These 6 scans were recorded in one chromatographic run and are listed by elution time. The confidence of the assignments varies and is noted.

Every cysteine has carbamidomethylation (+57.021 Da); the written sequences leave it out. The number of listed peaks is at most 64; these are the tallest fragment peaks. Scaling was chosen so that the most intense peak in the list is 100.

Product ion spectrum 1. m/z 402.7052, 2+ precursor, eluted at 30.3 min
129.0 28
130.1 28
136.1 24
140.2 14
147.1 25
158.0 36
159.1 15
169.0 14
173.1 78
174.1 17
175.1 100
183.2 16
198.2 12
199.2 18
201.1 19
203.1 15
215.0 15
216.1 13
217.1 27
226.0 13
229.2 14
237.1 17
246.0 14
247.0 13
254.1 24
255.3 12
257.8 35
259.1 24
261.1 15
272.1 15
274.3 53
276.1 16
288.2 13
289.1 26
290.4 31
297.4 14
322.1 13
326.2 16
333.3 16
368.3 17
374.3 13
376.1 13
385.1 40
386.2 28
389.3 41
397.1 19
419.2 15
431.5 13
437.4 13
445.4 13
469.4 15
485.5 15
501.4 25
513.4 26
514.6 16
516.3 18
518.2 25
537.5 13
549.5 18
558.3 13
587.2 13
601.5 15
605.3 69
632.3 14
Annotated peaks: nothing assigned
Sequence: no peptide assigned

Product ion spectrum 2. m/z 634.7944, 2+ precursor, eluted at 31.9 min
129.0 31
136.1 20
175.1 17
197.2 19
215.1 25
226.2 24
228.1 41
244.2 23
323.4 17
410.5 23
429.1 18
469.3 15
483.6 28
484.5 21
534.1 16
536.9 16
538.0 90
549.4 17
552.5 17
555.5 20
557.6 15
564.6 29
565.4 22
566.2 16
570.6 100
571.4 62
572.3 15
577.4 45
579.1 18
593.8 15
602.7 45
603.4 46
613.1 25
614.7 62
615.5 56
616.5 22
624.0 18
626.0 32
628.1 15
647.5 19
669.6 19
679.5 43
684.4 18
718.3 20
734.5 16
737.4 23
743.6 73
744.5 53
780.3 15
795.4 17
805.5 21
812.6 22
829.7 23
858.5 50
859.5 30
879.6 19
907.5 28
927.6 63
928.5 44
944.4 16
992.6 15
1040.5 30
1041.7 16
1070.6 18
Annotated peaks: nothing assigned
Sequence: not identified

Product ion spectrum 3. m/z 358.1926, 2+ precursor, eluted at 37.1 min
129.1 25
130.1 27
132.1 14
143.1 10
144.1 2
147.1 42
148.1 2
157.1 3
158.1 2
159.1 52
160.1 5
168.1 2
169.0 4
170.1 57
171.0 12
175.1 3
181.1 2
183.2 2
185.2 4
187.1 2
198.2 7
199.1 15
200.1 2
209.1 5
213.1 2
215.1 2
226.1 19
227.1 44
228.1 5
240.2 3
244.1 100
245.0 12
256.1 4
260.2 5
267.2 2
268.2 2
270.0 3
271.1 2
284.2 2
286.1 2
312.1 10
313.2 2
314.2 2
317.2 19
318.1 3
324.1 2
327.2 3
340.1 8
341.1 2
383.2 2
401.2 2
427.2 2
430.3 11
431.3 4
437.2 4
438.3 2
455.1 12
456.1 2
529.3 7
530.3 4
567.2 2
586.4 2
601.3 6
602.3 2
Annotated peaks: nothing assigned
Sequence: unknown

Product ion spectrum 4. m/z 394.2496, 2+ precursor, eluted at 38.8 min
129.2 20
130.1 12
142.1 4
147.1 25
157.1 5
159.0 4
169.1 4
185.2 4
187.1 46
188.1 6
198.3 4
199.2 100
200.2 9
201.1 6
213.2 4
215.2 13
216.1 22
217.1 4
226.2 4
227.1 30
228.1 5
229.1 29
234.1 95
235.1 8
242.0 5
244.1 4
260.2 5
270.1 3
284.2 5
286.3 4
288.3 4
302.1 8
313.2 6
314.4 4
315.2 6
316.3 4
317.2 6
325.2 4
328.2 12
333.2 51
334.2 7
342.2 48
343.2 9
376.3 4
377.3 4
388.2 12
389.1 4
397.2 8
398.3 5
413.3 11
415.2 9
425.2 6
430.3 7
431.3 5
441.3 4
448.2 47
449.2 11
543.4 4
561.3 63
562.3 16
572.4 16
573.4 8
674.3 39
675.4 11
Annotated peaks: nothing assigned
Sequence: no confident match

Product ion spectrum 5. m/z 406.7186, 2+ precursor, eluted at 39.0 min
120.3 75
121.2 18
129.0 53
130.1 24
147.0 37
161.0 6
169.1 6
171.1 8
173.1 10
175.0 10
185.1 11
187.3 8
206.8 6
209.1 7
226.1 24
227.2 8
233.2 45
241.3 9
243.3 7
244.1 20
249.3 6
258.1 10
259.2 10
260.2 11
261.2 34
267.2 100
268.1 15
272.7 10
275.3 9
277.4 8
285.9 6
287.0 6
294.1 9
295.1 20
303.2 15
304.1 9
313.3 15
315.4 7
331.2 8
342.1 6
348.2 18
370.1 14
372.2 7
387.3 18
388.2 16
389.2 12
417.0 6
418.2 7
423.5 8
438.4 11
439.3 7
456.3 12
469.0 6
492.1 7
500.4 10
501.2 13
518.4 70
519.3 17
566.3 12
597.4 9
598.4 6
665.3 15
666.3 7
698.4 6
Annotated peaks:
129.0,y1-H2O
147.0,y1
244.1,y2-NH3
261.2,y2
267.2,a2
295.1,b2
331.2,y3-NH3
348.2,y3
501.2,y5-NH3
518.4,y5
519.3,y5 isotope
665.3,y6
Sequence: FFLGSNK (80%)

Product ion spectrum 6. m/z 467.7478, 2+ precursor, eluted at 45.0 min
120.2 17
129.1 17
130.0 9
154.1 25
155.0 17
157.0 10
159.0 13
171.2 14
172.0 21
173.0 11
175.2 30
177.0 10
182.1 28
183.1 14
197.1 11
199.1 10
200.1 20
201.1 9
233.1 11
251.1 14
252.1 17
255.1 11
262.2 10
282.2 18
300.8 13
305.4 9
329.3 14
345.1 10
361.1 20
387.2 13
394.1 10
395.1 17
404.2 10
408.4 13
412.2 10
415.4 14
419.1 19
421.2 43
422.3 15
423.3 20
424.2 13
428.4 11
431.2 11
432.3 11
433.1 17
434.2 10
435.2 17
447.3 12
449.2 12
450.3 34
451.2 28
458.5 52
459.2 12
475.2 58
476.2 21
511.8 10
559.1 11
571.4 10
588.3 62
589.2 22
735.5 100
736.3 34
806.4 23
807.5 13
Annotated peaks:
120.2,imm F
159.0,imm W
175.2,y1
182.1,b2-H2O
200.1,b2
329.3,b3-H2O
361.1,y2
458.5,p-H2O++
475.2,y3
476.2,y3 isotope
571.4,y4-NH3
588.3,y4
589.2,y4 isotope
735.5,y5
736.3,y5 isotope
806.4,y6
807.5,y6 isotope
Sequence: QAFLNWR (98%)

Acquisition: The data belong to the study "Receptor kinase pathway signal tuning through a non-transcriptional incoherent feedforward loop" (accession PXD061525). Taxon: Arabidopsis thaliana. Conditions of this sample: treatment: CLE45 peptide; material: roots; dose: 20 nM; time: 3 h treatment; extract: anti-GFP immunoprecipitate, gel lane 15-250 kDa. enzyme=trypsin. The experiment used Orbitrap Fusion as its mass spectrometer. MS2 resolution: low (0.5 m/z tolerance).